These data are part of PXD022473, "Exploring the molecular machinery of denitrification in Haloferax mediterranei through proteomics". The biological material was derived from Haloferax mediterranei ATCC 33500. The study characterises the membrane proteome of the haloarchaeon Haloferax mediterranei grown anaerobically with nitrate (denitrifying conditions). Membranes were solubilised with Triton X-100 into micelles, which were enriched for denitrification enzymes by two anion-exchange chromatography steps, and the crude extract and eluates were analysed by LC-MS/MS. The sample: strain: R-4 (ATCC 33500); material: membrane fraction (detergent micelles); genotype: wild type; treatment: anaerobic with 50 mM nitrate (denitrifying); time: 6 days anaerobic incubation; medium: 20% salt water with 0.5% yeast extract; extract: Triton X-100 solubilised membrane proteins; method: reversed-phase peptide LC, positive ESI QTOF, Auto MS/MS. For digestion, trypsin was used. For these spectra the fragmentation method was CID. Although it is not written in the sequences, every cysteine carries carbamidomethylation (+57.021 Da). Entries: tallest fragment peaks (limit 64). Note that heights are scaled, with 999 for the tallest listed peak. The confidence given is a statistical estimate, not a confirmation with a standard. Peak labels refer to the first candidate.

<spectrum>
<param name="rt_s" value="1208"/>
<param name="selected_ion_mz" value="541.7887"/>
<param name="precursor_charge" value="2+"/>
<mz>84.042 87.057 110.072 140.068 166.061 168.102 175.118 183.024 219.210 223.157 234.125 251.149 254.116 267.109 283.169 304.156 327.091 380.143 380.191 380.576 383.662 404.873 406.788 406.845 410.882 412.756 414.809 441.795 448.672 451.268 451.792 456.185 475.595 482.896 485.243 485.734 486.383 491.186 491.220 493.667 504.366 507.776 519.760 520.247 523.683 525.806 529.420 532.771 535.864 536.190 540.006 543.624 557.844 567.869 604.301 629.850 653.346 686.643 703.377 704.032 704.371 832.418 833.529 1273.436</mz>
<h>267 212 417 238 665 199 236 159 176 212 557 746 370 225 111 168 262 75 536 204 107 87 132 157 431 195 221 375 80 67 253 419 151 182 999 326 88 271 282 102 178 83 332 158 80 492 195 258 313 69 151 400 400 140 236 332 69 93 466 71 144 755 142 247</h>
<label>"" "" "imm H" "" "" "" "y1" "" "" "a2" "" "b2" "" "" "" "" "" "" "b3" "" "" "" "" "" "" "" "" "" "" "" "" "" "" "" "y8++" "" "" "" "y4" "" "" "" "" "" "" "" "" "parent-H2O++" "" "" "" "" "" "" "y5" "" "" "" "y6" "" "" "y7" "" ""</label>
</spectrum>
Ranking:
#1 IHEVLSNDR (confidence 99%)
PTMs: none
Molecular formula: C45H75N15O16
Error: +10.4 ppm
Explained intensity: 31%
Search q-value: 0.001
Species: Haloferax mediterranei
Observed mass: 1081.563 Da
Residues the ladder does not order: S6-D8